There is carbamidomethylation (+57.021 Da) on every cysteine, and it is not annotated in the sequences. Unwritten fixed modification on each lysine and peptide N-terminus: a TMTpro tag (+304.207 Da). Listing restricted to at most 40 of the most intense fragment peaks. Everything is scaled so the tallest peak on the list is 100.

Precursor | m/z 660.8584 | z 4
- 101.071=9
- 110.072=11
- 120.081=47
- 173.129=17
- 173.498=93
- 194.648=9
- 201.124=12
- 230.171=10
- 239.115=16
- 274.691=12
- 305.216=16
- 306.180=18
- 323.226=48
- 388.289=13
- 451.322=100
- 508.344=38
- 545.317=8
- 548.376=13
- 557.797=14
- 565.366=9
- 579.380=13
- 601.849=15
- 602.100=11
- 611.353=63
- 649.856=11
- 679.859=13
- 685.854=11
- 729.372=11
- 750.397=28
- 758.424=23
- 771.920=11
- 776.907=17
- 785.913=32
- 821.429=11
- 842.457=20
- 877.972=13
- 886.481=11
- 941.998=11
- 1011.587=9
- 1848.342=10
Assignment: ISNAAVSVNDHSALAQFCK
Chance of being right: 0.90
Elemental formula: C102[13C]14H188N28[15N]4O35S
Calculated mass: 2639.3987 Da
Precursor mass error: +2.2 ppm
Matched intensity: 49%
Protein: Trifunctional purine biosynthetic protein adenosine-3 (Gart, Q64737)
Location: 45-63
Protein's organism: Mus musculus
Annotated peaks: 101.071 is immonium Q, 110.072 is immonium H, 120.081 is immonium F, 305.216 is intact tag, 306.180 is y2++, 451.322 is y1+, 611.353 is y2+, 750.397 is b12++, 758.424 is y3+, 776.907 is b13-H2O++, 785.913 is b13++, 842.457 is b14++, 877.972 is b15++, 886.481 is y4+, 941.998 is b16++

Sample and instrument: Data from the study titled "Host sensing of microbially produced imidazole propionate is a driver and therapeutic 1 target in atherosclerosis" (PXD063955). Taxonomy: Mus musculus. Digestion enzyme: trypsin. The fragmentation method was HCD, and the measurements were made on Orbitrap Fusion.